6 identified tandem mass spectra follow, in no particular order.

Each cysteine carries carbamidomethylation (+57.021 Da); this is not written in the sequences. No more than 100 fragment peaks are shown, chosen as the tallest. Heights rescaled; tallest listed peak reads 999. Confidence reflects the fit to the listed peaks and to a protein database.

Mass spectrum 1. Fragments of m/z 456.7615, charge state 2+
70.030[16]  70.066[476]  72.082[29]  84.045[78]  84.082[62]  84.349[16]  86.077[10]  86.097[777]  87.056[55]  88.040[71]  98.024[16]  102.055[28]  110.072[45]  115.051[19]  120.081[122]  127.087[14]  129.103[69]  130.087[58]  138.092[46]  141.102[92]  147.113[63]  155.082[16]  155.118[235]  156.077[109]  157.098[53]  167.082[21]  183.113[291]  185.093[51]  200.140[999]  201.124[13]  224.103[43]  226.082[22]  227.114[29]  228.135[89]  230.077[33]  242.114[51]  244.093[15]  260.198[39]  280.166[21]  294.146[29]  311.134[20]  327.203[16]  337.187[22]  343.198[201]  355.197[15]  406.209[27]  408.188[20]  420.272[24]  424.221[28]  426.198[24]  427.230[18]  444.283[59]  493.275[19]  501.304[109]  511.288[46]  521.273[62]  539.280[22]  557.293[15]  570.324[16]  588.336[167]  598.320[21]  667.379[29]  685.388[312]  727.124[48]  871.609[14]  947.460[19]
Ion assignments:
147.113 y1 +K
260.198 y2 +L
444.283 y4 +PS
501.304 y5 +G
588.336 y6 +S
685.388 y7 +P
343.198 y7++
228.135 b2 +NL
129.103 y1-H2O
130.087 y1-NH3
570.324 y6-H2O
667.379 y7-H2O
87.056 a1
200.140 a2
127.087 internal GP-CO
155.082 internal GP
157.098 internal PS-CO
167.082 internal PS-H2O
183.113 internal SL-H2O
185.093 internal PS
201.124 internal SL
224.103 internal PSG-H2O
242.114 internal PSG
355.197 internal LPSG
426.198 internal PSGPS
539.280 internal PSGPSL
70.066 imm(P)
84.082 imm(K-NH3)
86.097 imm(L/I)
First choice: NLPSGPSLK
Confidence: 99%
Close rivals: none

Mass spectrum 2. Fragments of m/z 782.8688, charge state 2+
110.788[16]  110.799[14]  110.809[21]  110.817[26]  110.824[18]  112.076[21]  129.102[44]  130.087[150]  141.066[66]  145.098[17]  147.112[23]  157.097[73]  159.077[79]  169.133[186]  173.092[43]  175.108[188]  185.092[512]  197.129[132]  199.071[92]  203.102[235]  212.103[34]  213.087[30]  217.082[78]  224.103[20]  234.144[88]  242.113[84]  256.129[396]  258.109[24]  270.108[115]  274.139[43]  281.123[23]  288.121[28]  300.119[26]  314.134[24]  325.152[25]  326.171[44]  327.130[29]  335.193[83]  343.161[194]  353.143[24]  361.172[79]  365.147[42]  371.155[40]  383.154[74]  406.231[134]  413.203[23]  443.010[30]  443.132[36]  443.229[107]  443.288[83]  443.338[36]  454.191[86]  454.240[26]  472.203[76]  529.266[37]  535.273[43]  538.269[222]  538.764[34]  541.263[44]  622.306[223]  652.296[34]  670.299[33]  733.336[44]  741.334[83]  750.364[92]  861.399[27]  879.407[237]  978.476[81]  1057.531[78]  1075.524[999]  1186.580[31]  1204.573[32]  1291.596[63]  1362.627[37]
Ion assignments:
147.112 y1 +K
234.144 y2 +S
335.193 y3 +T
406.231 y4 +A
535.273 y5 +E
622.306 y6 +S
750.364 y7 +Q
879.407 y8 +E
978.476 y9 +V
1075.524 y10 +P
538.269 y10++
1204.573 y11 +E
1291.596 y12 +S
1362.627 y13 +A
203.102 b2 +TT
274.139 b3 +A
361.172 b4 +S
129.102 y1-H2O
130.087 y1-NH3
733.336 y7-NH3
861.399 y8-H2O
1057.531 y10-H2O
529.266 y10-H2O++
1186.580 y11-H2O
185.092 b2-H2O
256.129 b3-H2O
343.161 b4-H2O
472.203 b5-H2O
175.108 a2
141.066 internal AS-H2O
145.098 internal TA-CO
159.077 internal AS
169.133 internal PV-CO
173.092 internal TA
197.129 internal PV
199.071 internal SE-H2O
217.082 internal SE
258.109 internal EQ
270.108 internal ASE-H2O
288.121 internal ASE
314.134 internal SEP
326.171 internal EPV
413.203 internal SEPV
541.263 internal PVEQS
First choice: TTASEPVEQSEATSK
Confidence: 99%
Close rivals: none

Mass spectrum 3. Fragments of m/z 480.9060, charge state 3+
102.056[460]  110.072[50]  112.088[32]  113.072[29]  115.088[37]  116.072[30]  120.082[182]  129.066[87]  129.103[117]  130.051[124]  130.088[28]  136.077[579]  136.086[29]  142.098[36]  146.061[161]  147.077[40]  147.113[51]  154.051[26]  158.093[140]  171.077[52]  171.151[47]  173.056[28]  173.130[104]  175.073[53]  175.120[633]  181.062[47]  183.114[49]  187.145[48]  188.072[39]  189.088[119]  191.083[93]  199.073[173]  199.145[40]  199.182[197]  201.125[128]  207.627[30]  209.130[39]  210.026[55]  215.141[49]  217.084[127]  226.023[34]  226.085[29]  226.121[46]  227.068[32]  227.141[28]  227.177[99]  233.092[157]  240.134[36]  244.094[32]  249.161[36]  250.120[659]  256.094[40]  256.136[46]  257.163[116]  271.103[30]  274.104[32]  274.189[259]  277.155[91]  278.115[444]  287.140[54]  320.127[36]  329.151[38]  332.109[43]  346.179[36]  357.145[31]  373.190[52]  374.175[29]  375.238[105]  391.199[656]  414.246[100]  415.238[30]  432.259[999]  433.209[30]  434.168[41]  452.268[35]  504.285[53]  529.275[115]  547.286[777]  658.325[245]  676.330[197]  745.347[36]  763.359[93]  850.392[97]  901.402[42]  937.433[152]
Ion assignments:
175.120 y1 +R
274.189 y2 +V
375.238 y3 +T
432.259 y4 +G
547.286 y5 +D
676.330 y6 +E
763.359 y7 +S
850.392 y8 +S
937.433 y9 +S
278.115 b2 +NY
391.199 b3 +L
504.285 b4 +L
158.093 y1-NH3
257.163 y2-NH3
414.246 y4-H2O
207.627 y4-H2O++
529.275 y5-H2O
658.325 y6-H2O
745.347 y7-H2O
373.190 b3-H2O
374.175 b3-NH3
250.120 a2
147.077 internal SS-CO
173.056 internal DG
173.130 internal LS-CO
175.073 internal SS
183.114 internal LS-H2O
189.088 internal SE-CO
199.073 internal SE-H2O
199.182 internal LL-CO
201.125 internal LS
217.084 internal SE
227.177 internal LL
249.161 internal YL-CO
256.094 internal DGT-H2O
274.104 internal DGT
277.155 internal YL
332.109 internal SED
102.056 imm(E)
112.088 imm(R-NH3)
136.077 imm(Y)
First choice: NYLLSSSEDGTVR
Confidence: 99%
Close rivals: none

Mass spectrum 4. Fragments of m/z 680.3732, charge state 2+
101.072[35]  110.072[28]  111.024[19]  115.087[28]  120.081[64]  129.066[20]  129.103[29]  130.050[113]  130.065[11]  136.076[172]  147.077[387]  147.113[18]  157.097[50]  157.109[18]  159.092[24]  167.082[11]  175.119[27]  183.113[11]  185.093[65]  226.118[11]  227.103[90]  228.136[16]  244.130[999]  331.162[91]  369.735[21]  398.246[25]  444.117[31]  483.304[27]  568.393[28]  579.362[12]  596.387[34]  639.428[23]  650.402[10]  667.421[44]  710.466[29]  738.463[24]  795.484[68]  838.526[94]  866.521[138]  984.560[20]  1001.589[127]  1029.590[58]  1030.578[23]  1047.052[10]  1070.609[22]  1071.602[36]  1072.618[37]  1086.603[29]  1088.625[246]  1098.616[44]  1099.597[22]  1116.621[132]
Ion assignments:
147.077 y1 +Q
244.130 y2 +P
331.162 y3 +S
483.304 b4
596.387 b5 +L
667.421 b6 +A
738.463 b7 +A
369.735 b7++
795.484 b8 +G
398.246 b8++
866.521 b9 +A
1029.590 b10 +Y
1116.621 b11 +S
129.066 y1-H2O
130.050 y1-NH3
226.118 y2-H2O
227.103 y2-NH3
579.362 b5-NH3
650.402 b6-NH3
1098.616 b11-H2O
1099.597 b11-NH3
568.393 a5
639.428 a6
710.466 a7
838.526 a9
1001.589 a10
1088.625 a11
157.097 internal SP-CO
167.082 internal SP-H2O
185.093 internal SP
228.136 internal NL
101.072 imm(Q)
136.076 imm(Y)
First choice: RNLVLAAGAYSPQ
Confidence: 99%
Close rivals: none

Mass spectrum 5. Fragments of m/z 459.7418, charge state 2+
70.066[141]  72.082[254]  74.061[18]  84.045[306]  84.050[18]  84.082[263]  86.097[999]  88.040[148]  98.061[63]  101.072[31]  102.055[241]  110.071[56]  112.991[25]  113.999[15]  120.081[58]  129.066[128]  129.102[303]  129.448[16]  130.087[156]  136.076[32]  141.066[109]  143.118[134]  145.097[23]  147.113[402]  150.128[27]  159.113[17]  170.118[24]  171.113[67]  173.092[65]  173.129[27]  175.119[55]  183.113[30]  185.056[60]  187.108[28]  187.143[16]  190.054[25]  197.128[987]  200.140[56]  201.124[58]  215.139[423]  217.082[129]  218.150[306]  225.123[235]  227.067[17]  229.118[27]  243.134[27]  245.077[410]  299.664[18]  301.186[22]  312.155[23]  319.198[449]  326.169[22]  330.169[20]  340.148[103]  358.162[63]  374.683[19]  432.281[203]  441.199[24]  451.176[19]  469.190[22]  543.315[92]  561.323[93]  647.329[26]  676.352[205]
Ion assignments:
147.113 y1 +K
218.150 y2 +A
319.198 y3 +T
432.281 y4 +I
561.323 y5 +E
676.352 y6 +D
243.134 b2 +EL
358.162 b3 +D
129.102 y1-H2O
130.087 y1-NH3
200.140 y2-H2O
201.124 y2-NH3
301.186 y3-H2O
543.315 y5-H2O
225.123 b2-H2O
340.148 b3-H2O
469.190 b4-H2O
102.055 a1
215.139 a2
330.169 a3
145.097 internal TA-CO
173.092 internal TA
217.082 internal DE-CO
227.067 internal DE-H2O
229.118 internal LD
245.077 internal DE
74.061 imm(T)
84.045 imm(E-H2O)
84.082 imm(K-NH3)
86.097 imm(L/I)
88.040 imm(D)
First choice: ELDEITAK
Confidence: 99%
Close rivals: none

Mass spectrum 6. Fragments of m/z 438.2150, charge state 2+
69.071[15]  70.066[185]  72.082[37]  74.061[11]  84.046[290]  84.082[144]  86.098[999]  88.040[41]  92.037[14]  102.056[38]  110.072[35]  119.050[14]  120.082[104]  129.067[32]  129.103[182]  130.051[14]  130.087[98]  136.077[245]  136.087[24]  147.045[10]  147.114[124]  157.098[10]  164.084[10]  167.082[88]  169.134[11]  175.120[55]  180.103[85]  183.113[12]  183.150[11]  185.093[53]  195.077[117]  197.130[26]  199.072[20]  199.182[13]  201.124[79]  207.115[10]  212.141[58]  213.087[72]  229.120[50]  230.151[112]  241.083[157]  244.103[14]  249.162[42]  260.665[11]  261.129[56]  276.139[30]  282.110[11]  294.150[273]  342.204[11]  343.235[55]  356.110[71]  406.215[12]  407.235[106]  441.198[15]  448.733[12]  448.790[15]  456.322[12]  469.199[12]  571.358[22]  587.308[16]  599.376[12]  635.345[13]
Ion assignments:
147.114 y1 +K
294.150 y2 +M[Oxidation]
407.235 y3 +I
260.665 y4++ +L
635.345 y5 +D
241.083 b2 +[Gln->pyro-Glu]-QE
356.110 b3 +D
469.199 b4 +L
129.103 y1-H2O
130.087 y1-NH3
230.151 y2-CH4SO
276.139 y2-H2O
343.235 y3-CH4SO
456.322 y4-CH4SO
84.046 a1
213.087 a2
441.198 a4
406.215 p-CH4SO++
201.124 internal DL-CO
229.120 internal DL
261.129 internal IM[Oxidation]
342.204 internal DLI
84.082 imm(K-NH3)
86.098 imm(L/I)
88.040 imm(D)
102.056 imm(E)
First choice: [Gln->pyro-Glu]-QEDLIM[Oxidation]K
Confidence: 99%
Close rivals: none

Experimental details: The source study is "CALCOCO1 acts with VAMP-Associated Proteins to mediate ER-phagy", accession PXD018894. The sample comes from Homo sapiens. Recorded for this sample: strain: Flp-In T-REx HEK293; material: cell lysate; genotype: stable expression of EGFP-CALCOCO1; treatment: bait: EGFP-CALCOCO1; extract: GFP immunoprecipitate. Digestion of the proteins employed trypsin. Spectra were acquired by HCD fragmentation; the instrument was Q Exactive.